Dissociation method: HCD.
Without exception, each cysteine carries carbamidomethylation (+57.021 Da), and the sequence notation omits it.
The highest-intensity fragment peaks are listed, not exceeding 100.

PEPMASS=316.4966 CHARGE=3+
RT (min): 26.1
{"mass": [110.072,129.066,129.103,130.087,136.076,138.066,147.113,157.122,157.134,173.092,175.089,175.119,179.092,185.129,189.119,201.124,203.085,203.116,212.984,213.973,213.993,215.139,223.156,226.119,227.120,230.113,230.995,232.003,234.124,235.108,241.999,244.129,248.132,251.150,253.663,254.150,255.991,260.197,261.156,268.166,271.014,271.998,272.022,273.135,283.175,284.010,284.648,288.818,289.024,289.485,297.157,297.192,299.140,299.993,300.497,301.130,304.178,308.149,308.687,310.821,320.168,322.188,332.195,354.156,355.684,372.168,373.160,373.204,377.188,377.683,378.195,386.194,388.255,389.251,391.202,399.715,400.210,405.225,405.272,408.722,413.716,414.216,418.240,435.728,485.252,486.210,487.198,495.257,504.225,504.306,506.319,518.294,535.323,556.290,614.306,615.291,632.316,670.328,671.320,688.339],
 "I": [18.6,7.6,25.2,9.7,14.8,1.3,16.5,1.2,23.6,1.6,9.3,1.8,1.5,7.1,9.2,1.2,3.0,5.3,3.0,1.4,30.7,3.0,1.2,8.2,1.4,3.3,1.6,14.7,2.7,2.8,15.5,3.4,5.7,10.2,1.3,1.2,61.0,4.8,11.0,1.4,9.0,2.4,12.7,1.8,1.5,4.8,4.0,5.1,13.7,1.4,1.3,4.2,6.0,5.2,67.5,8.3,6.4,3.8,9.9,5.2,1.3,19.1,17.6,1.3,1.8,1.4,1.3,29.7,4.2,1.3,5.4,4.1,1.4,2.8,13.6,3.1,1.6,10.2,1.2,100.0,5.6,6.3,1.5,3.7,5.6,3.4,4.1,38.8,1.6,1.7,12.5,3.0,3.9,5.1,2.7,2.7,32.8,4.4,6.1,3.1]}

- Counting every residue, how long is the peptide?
  A total of 8 residues.

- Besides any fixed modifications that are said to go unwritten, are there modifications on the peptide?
  No modification to report.

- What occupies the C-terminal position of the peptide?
  Lysine (K).

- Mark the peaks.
  147.113 = y(1), 261.156 = y(2), 332.195 = y(3), 495.257 = y(4), 248.132 = y(4) 2+, 632.316 = y(5), 373.204 = y(6) 2+, 408.722 = y(7) 2+, 203.085 = b(2), 227.120 = b(4) 2+, 129.103 = y(1)-H2O, 130.087 = y(1)-NH3, 244.129 = y(2)-NH3, 615.291 = y(5)-NH3, 308.149 = y(5)-NH3 2+, 400.210 = y(7)-NH3 2+, 175.089 = a(2), 310.821 = parent-NH3 3+, 322.188 = ALH internal, 372.168 = HYA internal, 414.216 = LHY internal, 485.252 = ALHY internal, 486.210 = HYAN internal, 110.072 = imm H, 136.076 = imm Y

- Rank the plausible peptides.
  MALHYANK
Assignment confidence: 99%
Could also be: none found

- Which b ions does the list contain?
  b2 and b4.

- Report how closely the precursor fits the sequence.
  m/z (calc) = 316.4971; error = -1.6 ppm.

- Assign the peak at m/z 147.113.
  The identity of the m/z 147.113 peak is y(1): the last residue (K), charge 1+.